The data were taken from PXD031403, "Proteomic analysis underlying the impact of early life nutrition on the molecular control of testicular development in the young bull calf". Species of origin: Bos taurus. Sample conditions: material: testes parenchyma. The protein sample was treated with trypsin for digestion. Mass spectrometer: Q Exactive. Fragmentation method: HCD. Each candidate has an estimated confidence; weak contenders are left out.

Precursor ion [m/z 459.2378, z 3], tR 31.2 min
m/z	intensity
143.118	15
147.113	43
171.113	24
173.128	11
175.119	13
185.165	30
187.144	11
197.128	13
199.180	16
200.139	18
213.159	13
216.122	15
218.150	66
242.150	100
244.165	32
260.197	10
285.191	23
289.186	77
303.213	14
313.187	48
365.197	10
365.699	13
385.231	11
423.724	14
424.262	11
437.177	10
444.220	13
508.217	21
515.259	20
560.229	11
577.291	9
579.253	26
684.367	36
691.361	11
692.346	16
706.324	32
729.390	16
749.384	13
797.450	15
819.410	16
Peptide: LIRDEGLAAM[+15.9949]DR (very likely, 90%)
Mods: oxidation on M10
Molecular formula: C56H98N18O20S
Monoisotopic mass: 1374.6925 Da
Matched peaks: 684.367 = b6 | 579.253 = y5 | 508.217 = y4 | 515.259 = y5-64 | 199.180 = a2 | 797.450 = b7 | 444.220 = y4-64 | 175.119 = y1 | 437.177 = y3